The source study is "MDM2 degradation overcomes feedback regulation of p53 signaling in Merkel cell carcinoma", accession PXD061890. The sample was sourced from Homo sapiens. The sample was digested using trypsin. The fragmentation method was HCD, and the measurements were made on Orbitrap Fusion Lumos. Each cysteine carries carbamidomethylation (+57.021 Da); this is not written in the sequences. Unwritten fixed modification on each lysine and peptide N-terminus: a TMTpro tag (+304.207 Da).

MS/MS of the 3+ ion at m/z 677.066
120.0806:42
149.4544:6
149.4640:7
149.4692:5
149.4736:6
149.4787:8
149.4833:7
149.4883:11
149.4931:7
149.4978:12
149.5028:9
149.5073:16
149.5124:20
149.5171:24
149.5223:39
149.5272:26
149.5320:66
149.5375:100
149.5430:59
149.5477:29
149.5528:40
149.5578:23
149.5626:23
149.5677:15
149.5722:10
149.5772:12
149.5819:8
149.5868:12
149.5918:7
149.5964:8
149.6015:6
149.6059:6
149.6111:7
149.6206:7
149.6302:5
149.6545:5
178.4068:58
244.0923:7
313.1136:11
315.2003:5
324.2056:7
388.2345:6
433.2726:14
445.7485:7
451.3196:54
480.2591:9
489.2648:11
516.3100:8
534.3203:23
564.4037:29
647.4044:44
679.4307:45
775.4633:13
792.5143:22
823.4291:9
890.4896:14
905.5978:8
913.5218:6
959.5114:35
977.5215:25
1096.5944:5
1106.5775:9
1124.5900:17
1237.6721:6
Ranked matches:
* QTLQDSFLLDLK (99%)
Backbone bonds with an ion: 11 of 11
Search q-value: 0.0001
Source protein: Solute carrier family 12 member 8 (SLC12A8, A0AV02)
Location: 499-510
Protein's organism: Homo sapiens
Neutral mass: 2028.176 Da
Residues the ladder does not order: none
Fragment ions: 120.0806 (imm. F), 433.2726 (b1), 451.3196 (y1), 516.3100 (b2-18), 534.3203 (b2), 564.4037 (y2), 647.4044 (b3), 679.4307 (y3), 775.4633 (b4), 792.5143 (y4), 890.4896 (b5), 905.5978 (y5), 959.5114 (b6-18), 977.5215 (b6), 1096.5944 (a7), 1106.5775 (b7-18), 1124.5900 (b7), 1237.6721 (b8)